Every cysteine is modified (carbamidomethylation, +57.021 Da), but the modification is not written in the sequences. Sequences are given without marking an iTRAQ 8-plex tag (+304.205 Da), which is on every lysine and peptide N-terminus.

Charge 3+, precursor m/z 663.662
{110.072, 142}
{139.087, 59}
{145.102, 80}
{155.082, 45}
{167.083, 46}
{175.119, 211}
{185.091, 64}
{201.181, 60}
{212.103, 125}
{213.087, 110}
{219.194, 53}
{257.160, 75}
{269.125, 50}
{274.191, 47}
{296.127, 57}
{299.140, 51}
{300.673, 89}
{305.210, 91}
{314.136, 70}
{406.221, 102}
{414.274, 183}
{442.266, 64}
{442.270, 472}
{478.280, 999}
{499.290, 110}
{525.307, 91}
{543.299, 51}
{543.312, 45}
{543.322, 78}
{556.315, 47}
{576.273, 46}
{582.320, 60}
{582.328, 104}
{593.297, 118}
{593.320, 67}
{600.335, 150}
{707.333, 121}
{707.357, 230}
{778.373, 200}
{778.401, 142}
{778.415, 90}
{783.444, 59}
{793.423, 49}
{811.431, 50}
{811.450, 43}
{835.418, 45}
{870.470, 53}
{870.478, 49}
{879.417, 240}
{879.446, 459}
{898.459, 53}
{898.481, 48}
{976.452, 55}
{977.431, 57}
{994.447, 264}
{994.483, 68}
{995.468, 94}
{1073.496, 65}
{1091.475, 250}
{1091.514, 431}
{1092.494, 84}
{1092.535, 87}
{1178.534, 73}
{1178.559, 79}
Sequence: HTGPNSPDTANDGFVR
Confidence in the match: almost certain
Calculated mass: 1987.9655 Da; Intensity explained: 73%; Backbone bonds with an ion: 13 of 15
Fragment ions: 175.12 is y1 | 274.19 is y2 | 478.28 is y4 | 593.30 is y5 | 707.36 is y6 | 778.37 is y7 | 879.45 is y8 | 994.45 is y9 | 1091.51 is y10 | 1178.53 is y11 | 442.27 is b1 | 543.32 is b2 | 600.34 is b3 | 300.67 is b3^2+ | 811.43 is b5 | 406.22 is b5^2+ | 898.46 is b6 | 257.16 is y2-NH3 | 576.27 is y5-NH3 | 976.45 is y9-H2O | 977.43 is y9-NH3 | 1073.50 is y10-H2O | 525.31 is b2-H2O | 582.33 is b3-H2O | 793.42 is b5-H2O | 1092.54 is b8-H2O | 414.27 is a1 | 783.44 is a5 | 870.47 is a6 | 155.08 is int(GP) | 167.08 is int(SP-H2O) | 185.09 is int(SP) | 212.10 is int(PN) | 213.09 is int(PD) | 269.13 is int(GPN) | 314.14 is int(PDT) | 110.07 is imm H | 305.21 is whole tag

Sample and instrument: The biological source of the sample is Felis catus. Tissue lysed in urea/thiourea, trypsin digestion, 8-plex iTRAQ labelling, SCX into 20 fractions, nanoLC on C18, TripleTOF 5600 data-dependent acquisition. Conditions of this sample: time: 7 days post-infection. Protease used: trypsin. The spectra were recorded on TripleTOF 5600.